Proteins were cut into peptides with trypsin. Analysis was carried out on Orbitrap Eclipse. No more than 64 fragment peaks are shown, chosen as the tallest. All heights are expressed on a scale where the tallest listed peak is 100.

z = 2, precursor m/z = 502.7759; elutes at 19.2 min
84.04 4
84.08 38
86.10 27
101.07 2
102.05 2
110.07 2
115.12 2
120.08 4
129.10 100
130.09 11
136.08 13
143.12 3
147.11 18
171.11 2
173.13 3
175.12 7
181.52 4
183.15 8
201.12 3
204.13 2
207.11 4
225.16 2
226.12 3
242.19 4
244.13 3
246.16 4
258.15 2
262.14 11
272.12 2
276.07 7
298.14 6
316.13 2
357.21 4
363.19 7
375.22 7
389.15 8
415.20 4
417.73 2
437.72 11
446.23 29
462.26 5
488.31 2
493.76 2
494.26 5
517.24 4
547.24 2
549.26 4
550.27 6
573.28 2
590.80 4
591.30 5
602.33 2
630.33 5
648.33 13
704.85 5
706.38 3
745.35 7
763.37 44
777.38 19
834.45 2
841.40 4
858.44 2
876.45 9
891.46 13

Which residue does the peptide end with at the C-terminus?
Lysine [K].

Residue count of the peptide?
It has 8 residues.

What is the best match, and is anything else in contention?
IKDC(+57.02)IIDK
Certainty: high, 99%

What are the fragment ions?
147.11 (y1 +K), 262.14 (y2 +D), 375.22 (y3 +I), 488.31 (y4 +I), 763.37 (y6 +DC(+57.02)), 891.46 (y7 +K), 446.23 (y7^2), 242.19 (b2 +IK), 357.21 (b3 +D), 517.24 (b4 +C(+57.02)), 630.33 (b5 +I), 858.44 (b7 +ID), 129.10 (y1-H2O), 130.09 (y1-NH3), 244.13 (y2-H2O), 745.35 (y6-H2O), 437.72 (y7-NH3^2), 225.16 (b2-NH3), 602.33 (a5), 494.26 (precursor-NH3^2), 389.15 (DC(+57.02)I internal), 84.08 (imm(K-NH3)), 86.10 (imm(L/I))

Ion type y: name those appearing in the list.
y1, y2, y3, y4, y6 and y7.